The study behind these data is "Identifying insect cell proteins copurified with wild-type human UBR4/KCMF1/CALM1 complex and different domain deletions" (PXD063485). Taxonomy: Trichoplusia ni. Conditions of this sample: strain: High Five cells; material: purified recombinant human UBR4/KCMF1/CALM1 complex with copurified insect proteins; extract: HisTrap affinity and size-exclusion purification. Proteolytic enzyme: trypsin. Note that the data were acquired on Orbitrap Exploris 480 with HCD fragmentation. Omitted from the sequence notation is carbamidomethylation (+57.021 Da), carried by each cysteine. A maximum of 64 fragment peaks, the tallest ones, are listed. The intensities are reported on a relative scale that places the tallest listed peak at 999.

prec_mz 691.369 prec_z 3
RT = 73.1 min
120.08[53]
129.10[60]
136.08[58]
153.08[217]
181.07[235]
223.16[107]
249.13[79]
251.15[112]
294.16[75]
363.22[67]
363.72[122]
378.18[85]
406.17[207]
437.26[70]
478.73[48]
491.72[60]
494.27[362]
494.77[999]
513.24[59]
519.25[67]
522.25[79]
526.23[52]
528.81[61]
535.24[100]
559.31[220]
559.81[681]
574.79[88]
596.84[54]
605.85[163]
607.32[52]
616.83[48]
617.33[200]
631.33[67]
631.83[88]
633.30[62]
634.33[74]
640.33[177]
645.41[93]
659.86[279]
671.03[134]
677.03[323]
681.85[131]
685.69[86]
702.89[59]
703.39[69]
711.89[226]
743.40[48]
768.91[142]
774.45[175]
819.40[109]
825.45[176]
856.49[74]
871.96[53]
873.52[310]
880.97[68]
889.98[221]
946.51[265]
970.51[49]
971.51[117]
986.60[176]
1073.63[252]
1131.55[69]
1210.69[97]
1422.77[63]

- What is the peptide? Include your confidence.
  [Carbamyl]-HLEINPDHSIVETLRQK
Confidence in the match: 85%

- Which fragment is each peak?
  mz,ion
129.10,y1-H2O
153.08,a1
181.07,b1
294.16,b2
437.26,y7 2+
491.72,b8-NH3 2+
528.81,y9-NH3 2+
535.24,b9-NH3 2+
596.84,y10-H2O 2+
605.85,y10 2+
633.30,b5-NH3
645.41,y5
685.69,precursor-NH3 3+
702.89,y12-H2O 2+
703.39,y12-H2O 2+ M+1
711.89,y12 2+
768.91,y13 2+
774.45,y6
825.45,y14 2+
856.49,y7-NH3
873.52,y7
880.97,y15-H2O 2+
889.98,y15 2+
946.51,y16 2+
986.60,y8
1073.63,y9
1210.69,y10
1422.77,y12

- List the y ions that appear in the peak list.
  y5, y6, y7, y8, y9, y10, y12, y13, y14, y15 and y16.